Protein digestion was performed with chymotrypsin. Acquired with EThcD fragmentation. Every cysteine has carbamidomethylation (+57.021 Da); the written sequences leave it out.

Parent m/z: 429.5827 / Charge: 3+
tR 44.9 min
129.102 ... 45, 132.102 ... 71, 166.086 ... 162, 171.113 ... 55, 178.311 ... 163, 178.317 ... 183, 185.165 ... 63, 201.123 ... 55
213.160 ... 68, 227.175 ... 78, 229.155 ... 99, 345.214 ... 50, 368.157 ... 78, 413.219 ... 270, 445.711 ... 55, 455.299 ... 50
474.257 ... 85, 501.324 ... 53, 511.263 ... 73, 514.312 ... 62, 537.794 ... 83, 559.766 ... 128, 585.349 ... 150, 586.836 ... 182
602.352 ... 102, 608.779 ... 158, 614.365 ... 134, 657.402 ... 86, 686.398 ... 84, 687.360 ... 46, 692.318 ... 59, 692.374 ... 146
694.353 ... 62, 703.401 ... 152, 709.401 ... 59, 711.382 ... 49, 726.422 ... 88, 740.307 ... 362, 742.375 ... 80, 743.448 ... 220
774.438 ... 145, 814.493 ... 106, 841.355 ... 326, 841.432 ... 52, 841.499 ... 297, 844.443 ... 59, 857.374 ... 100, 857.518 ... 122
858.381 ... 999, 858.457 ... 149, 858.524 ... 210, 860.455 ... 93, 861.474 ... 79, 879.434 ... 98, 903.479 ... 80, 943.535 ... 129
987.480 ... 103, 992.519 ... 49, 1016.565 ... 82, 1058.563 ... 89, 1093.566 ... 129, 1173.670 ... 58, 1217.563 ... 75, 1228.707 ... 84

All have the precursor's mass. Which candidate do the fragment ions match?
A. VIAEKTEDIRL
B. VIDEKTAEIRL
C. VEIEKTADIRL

The peptide is VIDEKTAEIRL (B). b, y, c and z ions matched in the spectrum: 7 for A, 17 for B and 4 for C.

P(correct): 0.99
Fragment assignments: 132.102 [y1] | 185.165 [a2] | 213.160 [b2] | 345.214 [c3] | 474.257 [c4] | 514.312 [z4] | 537.794 [y9++] | 585.349 [z5] | 586.836 [c10++] | 602.352 [c5] | 686.398 [z6] | 703.401 [c6] | 774.438 [c7] | 814.493 [z7] | 903.479 [c8] | 943.535 [z8] | 1016.565 [c9] | 1058.563 [z9]